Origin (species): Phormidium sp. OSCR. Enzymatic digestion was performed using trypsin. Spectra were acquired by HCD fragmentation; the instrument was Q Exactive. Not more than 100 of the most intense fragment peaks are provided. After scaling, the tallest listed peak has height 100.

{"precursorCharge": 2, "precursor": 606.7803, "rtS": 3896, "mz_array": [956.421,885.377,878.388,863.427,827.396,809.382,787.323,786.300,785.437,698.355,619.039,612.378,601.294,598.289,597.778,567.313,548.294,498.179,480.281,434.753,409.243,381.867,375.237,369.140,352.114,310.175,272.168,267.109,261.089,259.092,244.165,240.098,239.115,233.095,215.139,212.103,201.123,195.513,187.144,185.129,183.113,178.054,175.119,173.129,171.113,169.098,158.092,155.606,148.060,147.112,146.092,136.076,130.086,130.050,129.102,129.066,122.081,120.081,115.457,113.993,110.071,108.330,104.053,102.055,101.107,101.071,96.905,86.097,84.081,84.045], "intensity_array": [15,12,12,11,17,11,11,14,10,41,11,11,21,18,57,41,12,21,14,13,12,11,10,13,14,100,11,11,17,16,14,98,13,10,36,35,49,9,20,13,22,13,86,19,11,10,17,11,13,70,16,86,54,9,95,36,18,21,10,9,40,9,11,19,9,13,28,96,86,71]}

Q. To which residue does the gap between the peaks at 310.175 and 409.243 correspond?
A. Difference 99.068, in line with valine (V) (residue mass 99.068).

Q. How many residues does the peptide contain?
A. 10 residues in total.

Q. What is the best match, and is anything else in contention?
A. QQEEMSAVYK
Match confidence: near certain

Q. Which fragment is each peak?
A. y1 147.112, y2 310.175, y3 409.243, y4 480.281, y5 567.313, y6 698.355, y7 827.396, y1-H2O 129.102, y1-NH3 130.086, y7-H2O 809.382, b2-H2O 239.115, b2-NH3 240.098, b3-NH3 369.140, b4-NH3 498.179, b7-H2O 786.300, b8-H2O 885.377, a1 101.071, precursor-H2O^2 597.778, imm E-H2O 84.045, imm K-NH3 84.081, imm K 101.107, imm E 102.055, imm M 104.053, imm Y 136.076

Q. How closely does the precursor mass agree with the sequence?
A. -2.6 ppm, based on a calculated m/z of 606.7819.

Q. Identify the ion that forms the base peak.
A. m/z 310.175 is labelled y2, which refers to the last 2 residues (YK), charge 1+.